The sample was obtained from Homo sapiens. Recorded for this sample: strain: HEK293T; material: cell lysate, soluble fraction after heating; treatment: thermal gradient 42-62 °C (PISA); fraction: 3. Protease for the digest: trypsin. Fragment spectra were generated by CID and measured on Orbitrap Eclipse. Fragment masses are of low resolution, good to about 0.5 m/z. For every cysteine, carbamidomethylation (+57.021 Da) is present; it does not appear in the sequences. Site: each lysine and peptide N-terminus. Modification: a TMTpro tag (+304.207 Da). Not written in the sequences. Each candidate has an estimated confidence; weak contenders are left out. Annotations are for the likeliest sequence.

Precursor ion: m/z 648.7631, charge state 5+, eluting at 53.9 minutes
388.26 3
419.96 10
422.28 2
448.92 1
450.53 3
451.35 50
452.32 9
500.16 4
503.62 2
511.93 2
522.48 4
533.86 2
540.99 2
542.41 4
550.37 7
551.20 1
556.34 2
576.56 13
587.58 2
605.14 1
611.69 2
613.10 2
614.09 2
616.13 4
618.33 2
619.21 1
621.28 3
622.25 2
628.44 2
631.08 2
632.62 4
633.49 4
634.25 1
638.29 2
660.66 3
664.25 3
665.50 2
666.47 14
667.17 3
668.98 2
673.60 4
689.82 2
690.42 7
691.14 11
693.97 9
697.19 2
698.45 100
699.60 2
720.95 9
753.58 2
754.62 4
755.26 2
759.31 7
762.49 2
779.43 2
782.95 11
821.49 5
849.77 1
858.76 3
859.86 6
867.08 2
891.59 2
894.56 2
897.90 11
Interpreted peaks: y1 +K 451.35 | y2 +V 550.37 | b2 2+ +TK 419.96 | b5 2+ +PSE 576.56 | b10 3+ 666.47 | b11 3+ +Y 720.95 | b16 3+ 897.90 | b9 2+ or b13 3+ 782.95 | y1 M+1 452.32 | y2 M+1 551.20
Proposed peptide: TKPSELDQGKYDADDNVK (almost certain)
Modifications: only the fixed ones; Theoretical neutral mass: 3238.7828 Da; Precursor mass error: -1.1 ppm; Bond coverage: 6 of 17; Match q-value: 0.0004; Order not fixed by the main ion series: T1-K2, P3-E5, L6-K10, D12-N16